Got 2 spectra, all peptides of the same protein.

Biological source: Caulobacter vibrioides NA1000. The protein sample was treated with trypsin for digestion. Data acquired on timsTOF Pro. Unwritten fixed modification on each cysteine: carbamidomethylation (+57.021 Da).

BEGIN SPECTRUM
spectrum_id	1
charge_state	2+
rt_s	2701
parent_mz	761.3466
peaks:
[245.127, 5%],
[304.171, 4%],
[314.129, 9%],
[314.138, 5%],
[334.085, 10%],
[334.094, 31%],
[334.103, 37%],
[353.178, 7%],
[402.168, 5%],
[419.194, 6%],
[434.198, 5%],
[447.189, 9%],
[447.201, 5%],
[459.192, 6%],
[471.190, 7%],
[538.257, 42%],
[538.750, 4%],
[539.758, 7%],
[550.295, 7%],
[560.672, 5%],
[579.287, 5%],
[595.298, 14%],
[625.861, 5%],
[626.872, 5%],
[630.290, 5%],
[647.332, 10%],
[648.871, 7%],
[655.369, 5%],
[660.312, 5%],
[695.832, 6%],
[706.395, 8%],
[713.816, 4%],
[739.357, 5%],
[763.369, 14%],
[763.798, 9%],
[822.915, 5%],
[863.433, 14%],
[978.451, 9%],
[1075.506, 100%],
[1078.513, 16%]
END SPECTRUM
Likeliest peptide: SDMLPDTPDFLDR, 99%
What each peak is: {"550.295": "y4+", "863.433": "y7+", "978.451": "y8+", "1075.506": "y9+", "538.257": "y9++", "660.312": "y11++", "334.103": "b3+", "447.189": "b4+", "419.194": "a4+"}

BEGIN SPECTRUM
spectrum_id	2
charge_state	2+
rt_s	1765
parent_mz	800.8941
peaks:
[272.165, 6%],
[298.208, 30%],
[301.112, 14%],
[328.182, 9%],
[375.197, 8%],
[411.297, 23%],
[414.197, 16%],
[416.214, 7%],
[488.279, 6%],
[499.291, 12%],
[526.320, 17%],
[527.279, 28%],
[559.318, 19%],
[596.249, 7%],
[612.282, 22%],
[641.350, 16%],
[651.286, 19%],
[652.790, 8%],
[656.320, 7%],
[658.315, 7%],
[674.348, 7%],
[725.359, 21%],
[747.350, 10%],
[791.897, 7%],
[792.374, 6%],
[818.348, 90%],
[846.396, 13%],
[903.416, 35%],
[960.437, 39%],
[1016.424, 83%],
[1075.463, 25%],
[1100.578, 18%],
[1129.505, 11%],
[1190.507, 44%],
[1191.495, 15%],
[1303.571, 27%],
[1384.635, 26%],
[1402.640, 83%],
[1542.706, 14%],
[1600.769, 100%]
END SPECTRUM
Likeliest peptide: VVVLDDGGGDDALAER, 99%
What each peak is: {"375.197": "y3+", "488.279": "y4+", "559.318": "y5+", "674.348": "y6+", "846.396": "y8+", "903.416": "y9+", "960.437": "y10+", "1075.463": "y11+", "1190.507": "y12+", "1303.571": "y13+", "1402.640": "y14+", "298.208": "b3+", "411.297": "b4+", "526.320": "b5+", "641.350": "b6+", "1384.635": "y14-H2O+", "791.897": "prec-H2O++", "792.374": "prec-NH3++", "1600.769": "prec+"}

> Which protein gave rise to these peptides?
Glycosyltransferase hfsG (hfsG, A0A0H3C998).

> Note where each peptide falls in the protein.
VVVLDDGGGDDALAER (49-64), SDMLPDTPDFLDR (108-120).

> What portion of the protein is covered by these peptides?
The covered part amounts to 29 of 309 residues (9%).